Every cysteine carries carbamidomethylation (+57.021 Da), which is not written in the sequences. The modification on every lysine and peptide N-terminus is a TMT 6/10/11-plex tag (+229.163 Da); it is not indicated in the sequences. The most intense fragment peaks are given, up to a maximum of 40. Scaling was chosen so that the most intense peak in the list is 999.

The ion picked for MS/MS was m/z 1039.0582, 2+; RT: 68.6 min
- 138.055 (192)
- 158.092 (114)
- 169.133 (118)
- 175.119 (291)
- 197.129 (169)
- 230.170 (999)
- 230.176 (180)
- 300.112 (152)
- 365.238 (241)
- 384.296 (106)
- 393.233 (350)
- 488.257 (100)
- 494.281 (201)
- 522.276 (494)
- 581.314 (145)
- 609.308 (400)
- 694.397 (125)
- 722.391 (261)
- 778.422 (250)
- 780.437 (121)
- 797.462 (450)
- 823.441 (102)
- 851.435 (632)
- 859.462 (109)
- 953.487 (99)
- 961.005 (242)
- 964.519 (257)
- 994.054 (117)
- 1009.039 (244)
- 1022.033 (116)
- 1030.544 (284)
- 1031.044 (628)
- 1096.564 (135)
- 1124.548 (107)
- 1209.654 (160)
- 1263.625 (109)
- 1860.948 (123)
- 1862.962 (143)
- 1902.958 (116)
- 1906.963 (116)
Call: YESLELCRPVLQQGR
Probability correct: 0.99
Close rivals: none close
Calculated monoisotopic mass: 2076.0989 Da; Precursor mass error: +1.4 ppm; Matched intensity: 79%; Cleavages seen: 11 of 14; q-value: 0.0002; Protein match: Clathrin heavy chain 1 (CLTC, Q00610); Location: 430-444; Species: Homo sapiens; Precursor neutral mass: 2076.102 Da; Residues whose order the peaks leave open: P9-L11, Q13-G14
Interpreted peaks:
- 175.12: y1
- 488.26: y4
- 797.46: y7
- 778.42: y13++
- 393.23: b1
- 522.28: b2
- 609.31: b3
- 722.39: b4
- 851.44: b5
- 964.52: b6
- 1124.55: b7
- 859.46: b12++
- 158.09: y1-NH3
- 780.44: y7-NH3
- 1096.56: y9-NH3
- 1209.65: y10-NH3
- 1263.63: b8-NH3
- 365.24: a1
- 494.28: a2
- 581.31: a3
- 694.40: a4
- 823.44: a5
- 1030.54: precursor-NH3++
- 169.13: PV-CO internal
- 197.13: PV internal
- 230.17: cleaved tag
- 1031.04: precursor-NH3++ iso1

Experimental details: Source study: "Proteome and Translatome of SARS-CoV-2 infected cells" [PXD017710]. The sample was sourced from Homo sapiens. Sample details: run type: fraction series; material: cells; fraction: 4. Protease used: trypsin. MS instrument: Q Exactive HF | fragmentation: HCD.